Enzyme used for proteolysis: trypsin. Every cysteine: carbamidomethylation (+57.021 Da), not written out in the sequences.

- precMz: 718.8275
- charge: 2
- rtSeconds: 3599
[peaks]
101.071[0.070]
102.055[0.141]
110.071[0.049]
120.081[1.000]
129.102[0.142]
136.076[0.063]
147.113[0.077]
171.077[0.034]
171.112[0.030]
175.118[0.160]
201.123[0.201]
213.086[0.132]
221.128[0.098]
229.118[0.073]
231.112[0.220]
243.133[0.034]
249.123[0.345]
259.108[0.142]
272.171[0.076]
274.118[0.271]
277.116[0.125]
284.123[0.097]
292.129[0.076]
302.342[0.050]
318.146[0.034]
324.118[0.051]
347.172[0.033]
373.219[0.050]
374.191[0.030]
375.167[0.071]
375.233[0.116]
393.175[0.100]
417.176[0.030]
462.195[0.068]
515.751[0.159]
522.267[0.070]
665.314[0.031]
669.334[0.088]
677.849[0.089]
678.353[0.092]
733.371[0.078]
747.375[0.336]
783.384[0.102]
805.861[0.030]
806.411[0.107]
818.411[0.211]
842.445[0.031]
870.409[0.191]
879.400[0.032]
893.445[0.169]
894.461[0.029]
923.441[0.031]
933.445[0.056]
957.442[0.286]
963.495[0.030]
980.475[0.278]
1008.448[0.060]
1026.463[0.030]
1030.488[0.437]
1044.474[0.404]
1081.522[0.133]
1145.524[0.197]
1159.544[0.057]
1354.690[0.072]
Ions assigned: y1 (175.118), y3 (375.233), y4 (522.267), y5 (669.334), y6 (783.384), y7 (870.409), y8 (957.442), y9 (1044.474), y10 (1145.524), b3 (292.129), b4 (393.175), y7-CH4SO (806.411), y8-CH4SO (893.445), y9-CH4SO (980.475), y9-H2O (1026.463), y10-CH4SO (1081.522), b3-H2O (274.118), b4-H2O (375.167), b5-H2O (462.195), Imm-F (120.081)
Putative peptide: GSFTSSSNFM[Oxidation]SIR, probability 99%
Monoisotopic mass: 1435.6402 Da; Precursor error: +0.2 ppm; Matched intensity: 48%; Backbone bonds with an ion: 9 of 12; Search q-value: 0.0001; Protein: Scavenger receptor cysteine-rich domain-containing protein DMBT1 (DMBT1, Q9UGM3); Protein positions: 2086-2098; Taxon: Homo sapiens